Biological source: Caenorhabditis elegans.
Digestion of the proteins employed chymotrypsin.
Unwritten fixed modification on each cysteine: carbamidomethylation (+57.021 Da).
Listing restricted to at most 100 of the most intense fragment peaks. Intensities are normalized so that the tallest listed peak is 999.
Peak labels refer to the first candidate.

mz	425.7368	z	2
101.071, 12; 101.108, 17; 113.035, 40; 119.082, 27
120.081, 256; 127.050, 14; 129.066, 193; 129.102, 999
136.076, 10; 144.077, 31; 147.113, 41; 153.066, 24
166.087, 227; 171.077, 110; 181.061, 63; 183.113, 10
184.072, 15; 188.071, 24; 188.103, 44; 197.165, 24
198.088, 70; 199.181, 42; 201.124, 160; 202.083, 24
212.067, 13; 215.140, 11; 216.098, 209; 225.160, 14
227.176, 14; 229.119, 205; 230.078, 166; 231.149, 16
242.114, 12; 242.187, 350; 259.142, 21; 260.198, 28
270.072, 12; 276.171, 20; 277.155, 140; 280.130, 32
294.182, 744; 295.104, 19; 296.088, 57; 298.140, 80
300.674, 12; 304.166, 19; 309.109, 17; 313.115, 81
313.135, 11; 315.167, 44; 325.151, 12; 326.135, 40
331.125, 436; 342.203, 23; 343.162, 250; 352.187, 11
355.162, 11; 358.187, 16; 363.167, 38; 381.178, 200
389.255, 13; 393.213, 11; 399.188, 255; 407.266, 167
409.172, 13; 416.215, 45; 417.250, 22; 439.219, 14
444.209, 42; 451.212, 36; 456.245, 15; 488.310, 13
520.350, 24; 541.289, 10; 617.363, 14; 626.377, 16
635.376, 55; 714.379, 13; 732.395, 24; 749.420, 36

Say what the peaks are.
* 166.087 = y1
* 294.182 = y2
* 407.266 = y3
* 520.350 = y4
* 635.376 = y5
* 749.420 = y6
* 216.098 = b2
* 331.125 = b3
* 444.209 = b4
* 276.171 = y2-H2O
* 277.155 = y2-NH3
* 389.255 = y3-H2O
* 617.363 = y5-H2O
* 732.395 = y6-NH3
* 198.088 = b2-H2O
* 313.115 = b3-H2O
* 188.103 = a2
* 416.215 = a4
* 342.203 = int. DII
* 343.162 = int. NDI
* 456.245 = int. NDII
* 101.108 = immonium K
* 120.081 = immonium F

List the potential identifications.
TNDIIKF
Estimated probability: 99%

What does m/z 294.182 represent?
The signal at m/z 294.182 corresponds to y2, namely the last 2 residues (KF), charge 1+.

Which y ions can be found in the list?
y1, y2, y3, y4, y5 and y6.

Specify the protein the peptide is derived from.
DNA-directed RNA polymerase RpoA/D/Rpb3-type domain-containing protein (rpb-3, Q93338), residues 15 to 21.